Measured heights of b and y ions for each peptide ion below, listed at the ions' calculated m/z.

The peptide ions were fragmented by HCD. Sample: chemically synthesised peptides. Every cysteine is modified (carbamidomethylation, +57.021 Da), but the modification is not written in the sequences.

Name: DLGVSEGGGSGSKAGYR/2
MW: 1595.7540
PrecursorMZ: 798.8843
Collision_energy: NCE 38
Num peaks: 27
175.1190 17 y(1)
229.1183 79 b(2)
286.1397 100 b(3)
338.1823 4 y(2)
385.2082 5 b(4)
395.2037 14 y(3)
413.2143 4 y(8)++
441.7250 4 y(9)++
466.2408 19 y(4)
470.2358 7 y(10)++
472.2402 2 b(5)
498.7465 18 y(11)++
563.2678 5 y(12)++
594.3358 9 y(5)
606.7838 14 y(13)++
656.3180 2 y(14)++
681.3679 7 y(6)
684.8287 3 y(15)++
738.3893 18 y(7)
825.4213 13 y(8)
882.4428 17 y(9)
939.4643 25 y(10)
996.4857 88 y(11)
1125.5283 29 y(12)
1212.5603 93 y(13)
1311.6288 5 y(14)
1368.6503 11 y(15)

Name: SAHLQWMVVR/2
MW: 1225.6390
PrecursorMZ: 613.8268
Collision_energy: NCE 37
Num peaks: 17
159.0764 3 b(2)
175.1190 42 y(1)
269.1426 1 b(5)++
274.1874 7 y(2)
296.1353 100 b(3)
373.2558 7 y(3)
409.2194 12 b(4)
504.2963 21 y(4)
534.7922 19 y(8)++
537.2780 8 b(5)
570.3108 1 y(9)++
690.3755 46 y(5)
723.3573 4 b(6)
818.4341 98 y(6)
854.3978 2 b(7)
931.5182 93 y(7)
1068.5771 7 y(8)

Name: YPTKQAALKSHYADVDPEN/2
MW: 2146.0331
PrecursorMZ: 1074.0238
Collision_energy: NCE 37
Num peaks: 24
133.0608 5 y(1)
261.1234 31 b(2)
262.1034 14 y(2)
359.1561 100 y(3)
362.1711 14 b(3)
474.1831 14 y(4)
490.2660 14 b(4)
613.3380 11 b(11)++
618.3246 13 b(5)
689.3617 13 b(6)
694.8697 4 b(12)++
730.3882 3 b(13)++
760.3988 15 b(7)
787.9017 7 b(14)++
873.4828 17 b(8)
894.9494 4 b(16)++
1001.5778 6 b(9)
1059.4377 3 y(9)
1088.6099 3 b(10)
1225.6688 5 b(11)
1388.7321 3 b(12)
1529.7230 3 y(14)
1574.7961 5 b(14)
1788.8915 4 b(16)

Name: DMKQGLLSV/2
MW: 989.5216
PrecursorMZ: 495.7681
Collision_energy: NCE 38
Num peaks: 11
118.0863 51 y(1)
205.1183 100 y(2)
247.0747 5 b(2)
318.2024 3 y(3)
375.1697 5 b(3)
438.2546 2 y(8)++
503.2282 8 b(4)
560.2497 14 b(5)
673.3338 15 b(6)
744.4614 9 y(7)
786.4178 2 b(7)

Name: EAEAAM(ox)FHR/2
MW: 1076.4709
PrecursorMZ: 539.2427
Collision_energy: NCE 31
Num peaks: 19
175.1190 62 y(1)
201.0870 85 b(2)
303.6445 11 y(4)++
312.1779 49 y(2)
330.1296 29 b(3)
339.1630 24 y(5)++
374.6816 41 y(6)++
401.1667 7 b(4)
439.2029 25 y(7)++
459.2463 74 y(3)
472.2038 4 b(5)
474.7214 23 y(8)++
606.2817 62 y(4)
619.2392 1 b(6)
677.3188 100 y(5)
748.3559 96 y(6)
877.3985 60 y(7)
903.3665 3 b(8)
948.4356 6 y(8)

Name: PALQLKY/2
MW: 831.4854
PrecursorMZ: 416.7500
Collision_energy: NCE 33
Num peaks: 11
169.0972 100 b(2)
182.0812 32 y(1)
282.1812 57 b(3)
310.1761 56 y(2)
410.2398 82 b(4)
423.2602 20 y(3)
523.3239 13 b(5)
551.3188 7 y(4)
651.4188 1 b(6)
664.4028 11 y(5)
735.4399 15 y(6)

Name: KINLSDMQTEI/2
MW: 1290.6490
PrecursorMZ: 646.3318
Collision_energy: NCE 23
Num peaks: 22
132.1019 74 y(1)
242.1863 11 b(2)
261.1445 49 y(2)
356.2292 19 b(3)
362.1922 66 y(3)
401.7100 5 b(7)++
465.7393 27 b(8)++
469.3133 53 b(4)
490.2508 14 y(4)
516.2631 65 b(9)++
556.3453 23 b(5)
580.7844 38 b(10)++
621.2913 4 y(5)
671.3723 38 b(6)
736.3182 1 y(6)
802.4128 41 b(7)
823.3502 5 y(7)
930.4713 100 b(8)
936.4343 4 y(8)
1031.5190 73 b(9)
1050.4772 3 y(9)
1160.5616 53 b(10)

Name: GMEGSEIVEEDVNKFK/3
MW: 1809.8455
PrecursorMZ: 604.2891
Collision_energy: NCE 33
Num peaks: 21
147.1128 18 y(1)
189.0692 61 b(2)
294.1812 24 y(2)
318.1118 8 b(3)
422.2762 12 y(3)
440.2322 3 y(7)++
504.7535 9 y(8)++
536.3191 21 y(4)
554.2877 31 y(9)++
610.8297 20 y(10)++
635.3875 20 y(5)
675.3510 13 y(11)++
718.8670 13 y(12)++
747.3777 65 y(13)++
750.4145 28 y(6)
811.8990 75 y(14)++
879.4570 40 y(7)
1008.4996 94 y(8)
1107.5681 100 y(9)
1220.6521 22 y(10)
1349.6947 3 y(11)

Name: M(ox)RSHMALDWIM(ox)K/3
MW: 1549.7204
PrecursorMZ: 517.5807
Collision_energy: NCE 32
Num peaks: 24
147.1128 20 y(1)
264.6210 47 b(4)++
294.1482 32 y(2)
304.1438 1 b(2)
330.1412 45 b(5)++
365.6598 59 b(6)++
391.1758 3 b(3)
407.2323 11 y(3)
411.2149 2 y(6)++
422.2018 9 b(7)++
479.7153 64 b(8)++
528.2347 100 b(4)
572.7549 22 b(9)++
593.3116 16 y(4)
629.2970 5 b(10)++
659.2752 6 b(5)
708.3385 19 y(5)
730.3123 9 b(6)
821.4226 17 y(6)
843.3964 2 b(7)
892.4597 15 y(7)
958.4233 13 b(8)
1023.5002 2 y(8)
1144.5027 4 b(9)